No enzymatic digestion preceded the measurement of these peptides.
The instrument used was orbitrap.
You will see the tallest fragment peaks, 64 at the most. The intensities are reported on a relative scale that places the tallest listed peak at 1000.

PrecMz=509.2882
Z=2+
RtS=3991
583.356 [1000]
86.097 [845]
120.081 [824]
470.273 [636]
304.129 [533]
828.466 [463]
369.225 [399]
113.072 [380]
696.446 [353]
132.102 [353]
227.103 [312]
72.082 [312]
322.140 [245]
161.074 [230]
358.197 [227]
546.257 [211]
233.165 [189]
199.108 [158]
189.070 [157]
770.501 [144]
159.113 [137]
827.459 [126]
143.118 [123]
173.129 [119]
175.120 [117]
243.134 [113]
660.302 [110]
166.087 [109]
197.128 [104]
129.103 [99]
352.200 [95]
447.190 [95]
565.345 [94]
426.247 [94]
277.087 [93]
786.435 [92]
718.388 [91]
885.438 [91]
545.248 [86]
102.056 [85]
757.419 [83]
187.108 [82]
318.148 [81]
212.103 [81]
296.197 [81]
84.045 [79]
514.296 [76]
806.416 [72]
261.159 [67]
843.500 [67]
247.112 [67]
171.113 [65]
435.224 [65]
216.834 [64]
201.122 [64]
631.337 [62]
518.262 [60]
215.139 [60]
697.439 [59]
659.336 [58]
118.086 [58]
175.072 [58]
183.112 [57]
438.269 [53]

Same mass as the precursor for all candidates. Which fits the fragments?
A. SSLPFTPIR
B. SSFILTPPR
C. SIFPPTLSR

(B)
b and y ions matched: 3 for A, 8 for B and 2 for C.

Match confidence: very likely
Interpreted peaks: 86.097 -> imm(L/I), 120.081 -> imm(F), 171.113 -> internal TP-CO, 175.072 -> b2, 175.120 -> y1, 197.128 -> internal LT-H2O, 199.108 -> internal TP, 215.139 -> internal LT, 233.165 -> internal FI-CO, 261.159 -> internal FI, 304.129 -> b3-H2O, 322.140 -> b3, 352.200 -> y3-NH3, 369.225 -> y3, 435.224 -> b4, 470.273 -> y4, 565.345 -> y5-H2O, 583.356 -> y5, 696.446 -> y6